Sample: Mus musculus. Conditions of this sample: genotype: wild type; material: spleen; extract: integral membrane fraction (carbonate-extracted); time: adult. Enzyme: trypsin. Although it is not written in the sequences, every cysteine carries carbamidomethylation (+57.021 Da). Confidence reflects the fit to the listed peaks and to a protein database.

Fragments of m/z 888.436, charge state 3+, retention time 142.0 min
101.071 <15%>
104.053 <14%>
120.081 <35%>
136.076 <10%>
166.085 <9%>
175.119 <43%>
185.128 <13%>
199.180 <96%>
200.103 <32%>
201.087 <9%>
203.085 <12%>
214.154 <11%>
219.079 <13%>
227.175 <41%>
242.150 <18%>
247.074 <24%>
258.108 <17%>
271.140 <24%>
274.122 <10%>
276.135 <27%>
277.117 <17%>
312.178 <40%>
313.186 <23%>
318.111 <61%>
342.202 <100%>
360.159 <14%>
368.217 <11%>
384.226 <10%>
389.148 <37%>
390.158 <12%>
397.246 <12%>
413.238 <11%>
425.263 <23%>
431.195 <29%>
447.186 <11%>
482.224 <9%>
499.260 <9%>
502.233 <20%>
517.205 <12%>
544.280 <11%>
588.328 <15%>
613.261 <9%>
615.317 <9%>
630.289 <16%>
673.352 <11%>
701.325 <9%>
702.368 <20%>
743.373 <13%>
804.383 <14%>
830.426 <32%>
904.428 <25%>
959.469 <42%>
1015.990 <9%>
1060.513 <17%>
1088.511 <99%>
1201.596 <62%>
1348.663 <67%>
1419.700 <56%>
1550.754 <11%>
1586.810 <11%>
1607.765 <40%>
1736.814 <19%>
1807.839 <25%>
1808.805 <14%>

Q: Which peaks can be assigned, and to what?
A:
| m/z | ion |
|---|---|
| 175.119 | y1 +R |
| 312.178 | y2 +H |
| 425.263 | y3 +I |
| 588.328 | y4 +Y |
| 702.368 | y5 +N |
| 830.426 | y6 +Q |
| 959.469 | y7 +E |
| 1088.511 | y8 +E |
| 1201.596 | y9 +I |
| 1348.663 | y10 +F |
| 1419.700 | y11 +A |
| 1550.754 | y12 +M |
| 1607.765 | y13 +G |
| 804.383 | y13++ |
| 1736.814 | y14 +E |
| 1807.839 | y15 +A |
| 904.428 | y15++ |
| 1060.513 | y18++ +AQI |
| 227.175 | b2 +LL |
| 342.202 | b3 +D |
| 544.280 | b5 +MA |
| 615.317 | b6 +A |
| 743.373 | b7 +Q |
| 1015.990 | y17-H2O++ |
| 199.180 | a2 |
| 185.128 | int IA |
| 200.103 | int AQ |
| 201.087 | int AE |
| 203.085 | int MA |
| 214.154 | int QI-CO |
| 219.079 | int DM-CO |
| 242.150 | int QI |
| 247.074 | int DM |
| 258.108 | int EQ |
| 271.140 | int AAQ |
| 274.122 | int MAA |
| 313.186 | int AQI |
| 318.111 | int DMA |
| 360.159 | int LDM |
| 384.226 | int AAQI |
| 389.148 | int DMAA |
| 431.195 | int LDMA |
| 101.071 | immonium Q |
| 104.053 | immonium M |
| 120.081 | immonium F |
| 136.076 | immonium Y |

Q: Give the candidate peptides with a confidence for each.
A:
1) LLDMAAQIAEGMAFIEEQNYIHR	99%

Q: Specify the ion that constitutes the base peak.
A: It is b3 at m/z 342.202: the first 3 residues (LLD), charge 1+.

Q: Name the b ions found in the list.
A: b2, b3, b5, b6 and b7.

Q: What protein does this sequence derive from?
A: Proto-oncogene tyrosine-protein kinase LCK (Lck, P06240), residues 341 to 363.

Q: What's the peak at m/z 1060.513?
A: The m/z 1060.513 peak is y18++, meaning the last 18 residues (AQIAEGMAFIEEQNYIHR), charge 2+.